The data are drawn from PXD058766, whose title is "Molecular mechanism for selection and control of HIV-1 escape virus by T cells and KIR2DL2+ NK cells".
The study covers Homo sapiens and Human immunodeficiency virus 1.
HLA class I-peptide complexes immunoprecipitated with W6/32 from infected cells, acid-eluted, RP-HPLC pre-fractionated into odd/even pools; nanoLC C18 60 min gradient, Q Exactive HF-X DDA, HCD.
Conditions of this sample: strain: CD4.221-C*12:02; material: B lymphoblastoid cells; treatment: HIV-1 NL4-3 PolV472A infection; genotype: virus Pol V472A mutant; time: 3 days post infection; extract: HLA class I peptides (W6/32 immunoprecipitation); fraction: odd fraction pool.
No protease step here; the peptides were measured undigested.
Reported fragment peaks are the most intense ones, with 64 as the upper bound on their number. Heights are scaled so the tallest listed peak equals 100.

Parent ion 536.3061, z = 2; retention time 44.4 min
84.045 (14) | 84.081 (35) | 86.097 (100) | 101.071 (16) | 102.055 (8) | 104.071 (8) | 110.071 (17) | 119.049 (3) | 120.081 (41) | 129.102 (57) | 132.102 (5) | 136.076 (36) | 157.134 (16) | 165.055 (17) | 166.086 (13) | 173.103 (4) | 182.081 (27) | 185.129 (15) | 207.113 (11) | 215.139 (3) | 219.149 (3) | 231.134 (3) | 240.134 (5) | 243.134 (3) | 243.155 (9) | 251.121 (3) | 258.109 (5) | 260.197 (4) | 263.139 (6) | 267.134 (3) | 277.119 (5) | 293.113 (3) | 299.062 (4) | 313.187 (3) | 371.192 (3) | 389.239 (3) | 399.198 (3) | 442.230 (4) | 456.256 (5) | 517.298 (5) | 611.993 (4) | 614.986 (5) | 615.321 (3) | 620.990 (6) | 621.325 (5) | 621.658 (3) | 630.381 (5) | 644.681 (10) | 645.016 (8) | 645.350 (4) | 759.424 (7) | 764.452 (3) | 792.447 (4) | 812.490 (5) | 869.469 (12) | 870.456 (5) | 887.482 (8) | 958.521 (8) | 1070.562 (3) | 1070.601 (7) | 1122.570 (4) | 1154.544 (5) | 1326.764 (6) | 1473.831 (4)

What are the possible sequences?
IAQEIQEKL [secure, 99%]

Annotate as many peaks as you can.
84.045 (immonium E-H2O); 84.081 (immonium K-NH3); 86.097 (immonium L/I); 101.071 (immonium Q); 102.055 (immonium E); 132.102 (y1); 157.134 (a2); 185.129 (b2); 260.197 (y2); 313.187 (b3); 371.192 (internal QEI); 389.239 (y3); 442.230 (b4); 517.298 (y4); 630.381 (y5); 759.424 (y6); 869.469 (y7-H2O); 870.456 (y7-NH3); 887.482 (y7); 958.521 (y8)

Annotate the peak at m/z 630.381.
m/z 630.381 corresponds to y5, i.e. the last 5 residues (IQEKL), charge 1+.

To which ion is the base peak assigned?
The ion at m/z 86.097 is immonium L/I, corresponding to the immonium ion of leucine or isoleucine.

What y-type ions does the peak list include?
y1, y2, y3, y4, y5, y6, y7 and y8.